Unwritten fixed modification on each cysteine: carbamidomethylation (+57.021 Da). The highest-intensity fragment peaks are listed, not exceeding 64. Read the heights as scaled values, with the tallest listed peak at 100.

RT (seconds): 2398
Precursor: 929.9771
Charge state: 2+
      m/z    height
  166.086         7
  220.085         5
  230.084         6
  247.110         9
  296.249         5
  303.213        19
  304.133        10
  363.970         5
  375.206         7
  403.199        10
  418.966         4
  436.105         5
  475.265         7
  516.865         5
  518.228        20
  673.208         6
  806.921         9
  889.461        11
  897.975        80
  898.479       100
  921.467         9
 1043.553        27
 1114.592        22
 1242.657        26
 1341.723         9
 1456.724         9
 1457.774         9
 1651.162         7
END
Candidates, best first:
1) VM(+15.99)GVDVQALNNQVGDRK (0.99)
PTMs: oxidation on M2 | Molecular formula: C76H131N25O27S | Calculated monoisotopic mass: 1857.9367 Da | Intensity explained: 83% | Bonds covered: 9 of 16 | Organism: Homo sapiens | Observed mass: 1857.940 Da | Order not shown by the fragments: V1-M2, L9-V13, G14-D15, R16-K17
Ions assigned: 247.110 b2+; 303.213 y2+; 304.133 b3+; 375.206 a4+; 403.199 b4+; 475.265 y4+; 518.228 b5+; 806.921 y15++; 897.975 precursor-CH4SO++; 898.479 precursor-CH4SO++ 13C; 921.467 precursor-NH3++; 1043.553 y9+; 1114.592 y10+; 1242.657 y11+; 1341.723 y12+; 1456.724 y13+

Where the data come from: The sample derives from Homo sapiens. The peptides result from digestion with trypsin. Frag. method: HCD.